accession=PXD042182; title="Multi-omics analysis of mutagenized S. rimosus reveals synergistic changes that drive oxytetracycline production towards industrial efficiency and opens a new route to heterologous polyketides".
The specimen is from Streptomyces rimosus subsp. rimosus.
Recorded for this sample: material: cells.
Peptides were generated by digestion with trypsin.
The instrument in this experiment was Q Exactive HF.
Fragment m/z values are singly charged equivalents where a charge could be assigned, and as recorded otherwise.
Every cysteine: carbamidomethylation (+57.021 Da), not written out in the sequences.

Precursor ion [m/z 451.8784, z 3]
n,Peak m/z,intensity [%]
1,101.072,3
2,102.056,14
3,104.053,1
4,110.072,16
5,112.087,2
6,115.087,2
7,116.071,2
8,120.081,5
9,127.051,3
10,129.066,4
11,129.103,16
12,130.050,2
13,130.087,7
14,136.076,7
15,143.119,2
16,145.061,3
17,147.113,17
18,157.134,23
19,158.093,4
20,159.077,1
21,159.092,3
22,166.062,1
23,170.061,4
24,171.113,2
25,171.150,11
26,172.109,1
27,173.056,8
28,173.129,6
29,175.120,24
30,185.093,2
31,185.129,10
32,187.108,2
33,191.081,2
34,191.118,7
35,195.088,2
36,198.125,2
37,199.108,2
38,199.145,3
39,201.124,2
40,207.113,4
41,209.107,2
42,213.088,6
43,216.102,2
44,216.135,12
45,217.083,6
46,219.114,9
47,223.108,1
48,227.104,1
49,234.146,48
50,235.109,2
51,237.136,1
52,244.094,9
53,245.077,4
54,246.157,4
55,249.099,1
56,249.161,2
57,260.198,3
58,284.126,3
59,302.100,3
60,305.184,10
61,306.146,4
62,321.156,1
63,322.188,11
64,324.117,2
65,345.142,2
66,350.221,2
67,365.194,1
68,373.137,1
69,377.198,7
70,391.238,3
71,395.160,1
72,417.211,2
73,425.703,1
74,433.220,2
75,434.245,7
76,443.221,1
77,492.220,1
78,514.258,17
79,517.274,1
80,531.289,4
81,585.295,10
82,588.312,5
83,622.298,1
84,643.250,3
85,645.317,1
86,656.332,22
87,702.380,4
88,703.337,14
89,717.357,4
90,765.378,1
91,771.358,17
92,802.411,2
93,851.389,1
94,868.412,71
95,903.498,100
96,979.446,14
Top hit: LAGDEPDAAHMAR
Match confidence: high
Modifications: none; Calculated monoisotopic mass: 1352.6143 Da; Matched intensity: 39%; Cleavages seen: 9 of 12; Source protein: Squalene--hopene cyclase (shc1, A0ABY3YUN0); Protein positions: 130-142; Species: Streptomyces rimosus; Residues the ladder does not order: L1-A2, G3-E5
Matched peaks: {"imm. E": 102.056, "imm. M": 104.053, "imm. H": 110.072, "imm. R-NH3": 112.087, "a2": 157.134, "y1-NH3": 158.093, "y1": 175.120, "b2": 185.129, "int. AGD": 244.094, "y2": 246.157, "int. PDA": 284.126, "int. GDE": 302.100, "int. AGDE": 373.137, "y3": 377.198, "y8-H2O 2+": 425.703, "int. PDAAH": 492.220, "y4": 514.258, "y5": 585.295, "y6": 656.332, "y7": 771.358, "y8-NH3": 851.389, "y8": 868.412, "y9-H2O": 979.446}